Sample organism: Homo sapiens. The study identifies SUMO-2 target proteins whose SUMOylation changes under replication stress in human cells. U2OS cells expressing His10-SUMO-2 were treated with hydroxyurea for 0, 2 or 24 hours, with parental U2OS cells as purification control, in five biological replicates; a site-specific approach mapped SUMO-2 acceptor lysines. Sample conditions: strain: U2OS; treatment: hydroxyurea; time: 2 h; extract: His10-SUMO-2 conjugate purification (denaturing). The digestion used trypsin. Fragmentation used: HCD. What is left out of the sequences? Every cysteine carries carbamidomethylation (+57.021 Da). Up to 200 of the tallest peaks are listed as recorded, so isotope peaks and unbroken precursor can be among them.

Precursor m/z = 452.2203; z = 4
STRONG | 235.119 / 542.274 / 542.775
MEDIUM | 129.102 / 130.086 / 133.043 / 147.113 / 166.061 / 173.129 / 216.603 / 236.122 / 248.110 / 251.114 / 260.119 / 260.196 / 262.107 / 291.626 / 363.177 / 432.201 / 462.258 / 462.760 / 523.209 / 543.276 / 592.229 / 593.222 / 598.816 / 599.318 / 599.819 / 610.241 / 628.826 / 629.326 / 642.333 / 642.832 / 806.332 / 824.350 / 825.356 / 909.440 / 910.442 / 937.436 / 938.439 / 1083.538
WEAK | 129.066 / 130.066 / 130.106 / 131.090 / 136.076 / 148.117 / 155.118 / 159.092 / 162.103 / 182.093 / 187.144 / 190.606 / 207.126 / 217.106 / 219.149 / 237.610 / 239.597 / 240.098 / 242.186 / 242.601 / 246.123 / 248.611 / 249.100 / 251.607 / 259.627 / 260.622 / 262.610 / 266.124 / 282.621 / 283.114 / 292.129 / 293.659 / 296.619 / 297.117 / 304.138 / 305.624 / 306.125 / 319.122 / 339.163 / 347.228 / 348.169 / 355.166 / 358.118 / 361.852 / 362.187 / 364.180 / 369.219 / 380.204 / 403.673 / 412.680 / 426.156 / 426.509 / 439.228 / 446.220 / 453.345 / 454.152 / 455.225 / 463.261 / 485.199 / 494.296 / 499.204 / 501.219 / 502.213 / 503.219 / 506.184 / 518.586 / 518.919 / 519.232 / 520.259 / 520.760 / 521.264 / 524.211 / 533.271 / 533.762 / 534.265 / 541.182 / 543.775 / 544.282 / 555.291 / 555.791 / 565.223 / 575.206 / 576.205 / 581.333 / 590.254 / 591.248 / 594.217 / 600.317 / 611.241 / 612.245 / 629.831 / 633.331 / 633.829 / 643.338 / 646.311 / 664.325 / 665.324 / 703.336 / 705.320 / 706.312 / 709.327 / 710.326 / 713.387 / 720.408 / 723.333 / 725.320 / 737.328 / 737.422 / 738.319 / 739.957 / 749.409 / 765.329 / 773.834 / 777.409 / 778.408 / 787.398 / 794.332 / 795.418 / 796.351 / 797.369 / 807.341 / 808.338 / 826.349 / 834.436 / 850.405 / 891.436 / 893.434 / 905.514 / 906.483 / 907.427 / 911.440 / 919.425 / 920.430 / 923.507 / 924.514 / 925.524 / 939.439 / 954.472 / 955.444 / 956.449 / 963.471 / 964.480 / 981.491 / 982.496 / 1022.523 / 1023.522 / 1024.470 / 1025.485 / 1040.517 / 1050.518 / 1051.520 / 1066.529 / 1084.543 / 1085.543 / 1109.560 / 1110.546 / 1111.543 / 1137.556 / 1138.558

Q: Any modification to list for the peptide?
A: No, nothing to report.

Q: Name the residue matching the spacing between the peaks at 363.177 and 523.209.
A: Gap 160.032: cysteine (C) with carbamidomethylation, residue mass 160.031.

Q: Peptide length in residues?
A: The peptide has 14 residues.

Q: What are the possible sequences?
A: PHQCSICWRSFSLK (confidence 0.99)

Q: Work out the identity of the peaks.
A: y1-H2O at 129.102, y1-NH3 at 130.086, y1-H2O iso1 at 130.106, y1-NH3 iso1 at 131.090, C(cam) immonium at 133.043, y1 at 147.113, y1 iso1 at 148.117, W immonium at 159.092, b3 2+ at 182.093, a2 at 207.126, b2 at 235.119, b2 iso1 at 236.122, y2-H2O at 242.186, y2 at 260.196, b4 2+ at 262.107, b4 2+ iso1 at 262.610, int HQ at 266.124, b5-H2O 2+ at 296.619, b5 2+ at 305.624, b5 2+ iso1 at 306.125, y3 at 347.228, y8 3+ at 361.852, b3 at 363.177, b3 iso1 at 364.180, y6 2+ at 369.219, int HQC at 426.156, y7 2+ at 462.258, y7 2+ iso1 at 462.760, y7 2+ iso2 at 463.261, y4 at 494.296, int CWR at 503.219, b4-NH3 at 506.184, b4 at 523.209, b4 iso1 at 524.211, y8-H2O 2+ at 533.271, y8-NH3 2+ at 533.762, y8-NH3 2+ iso1 at 534.265, y8 2+ at 542.274, y8 2+ iso1 at 542.775, y8 2+ iso2 at 543.276, y8 2+ iso3 at 543.775, y5 at 581.333, int CWRS at 590.254, b5-H2O at 592.229, b5-NH3 at 593.222, y9 2+ at 598.816, y9 2+ iso1 at 599.318, y9 2+ iso2 at 599.819, y9 2+ iso3 at 600.317, b5 at 610.241, b5 iso1 at 611.241, b5 iso2 at 612.245, y10-H2O 2+ at 633.331, y10 2+ at 642.333, y10 2+ iso1 at 642.832, y10 2+ iso2 at 643.338, b6-H2O at 705.320, y6-NH3 at 720.408, b6 at 723.333, y6 at 737.422, b12-NH3 2+ at 765.329, b12 2+ at 773.834, y7-NH3 at 906.483, y7 at 923.507, y7 iso1 at 924.514, y7 iso2 at 925.524, y8 at 1083.538, y8 iso1 at 1084.543, y8 iso2 at 1085.543